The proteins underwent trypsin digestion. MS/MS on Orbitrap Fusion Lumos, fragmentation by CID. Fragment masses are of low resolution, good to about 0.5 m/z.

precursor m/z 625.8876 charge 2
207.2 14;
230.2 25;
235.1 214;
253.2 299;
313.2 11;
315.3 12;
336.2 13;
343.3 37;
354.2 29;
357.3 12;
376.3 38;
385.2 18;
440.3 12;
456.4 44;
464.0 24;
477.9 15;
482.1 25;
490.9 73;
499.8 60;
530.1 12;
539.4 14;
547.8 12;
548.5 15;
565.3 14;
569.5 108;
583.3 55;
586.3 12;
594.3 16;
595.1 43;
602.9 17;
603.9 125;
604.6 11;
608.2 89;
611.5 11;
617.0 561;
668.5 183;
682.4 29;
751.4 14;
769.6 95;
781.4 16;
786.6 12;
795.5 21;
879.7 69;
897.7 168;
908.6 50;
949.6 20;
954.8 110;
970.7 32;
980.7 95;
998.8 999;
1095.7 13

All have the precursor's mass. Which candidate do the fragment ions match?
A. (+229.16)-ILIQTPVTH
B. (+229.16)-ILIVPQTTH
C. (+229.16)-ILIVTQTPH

C

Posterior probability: 0.99
Assignments: y2-H2O (235.1), y2 (253.2), b1 (343.3), y3 (354.2), b2 (456.4), y4 (482.1), b3 (569.5), y5 (583.3), precursor-H2O(2+) (617.0), b4 (668.5), y6 (682.4), b5 (769.6), y7 (795.5), b6-H2O (879.7), b6 (897.7), y8 (908.6), a7 (970.7), b7-H2O (980.7), b7 (998.8), b8 (1095.7)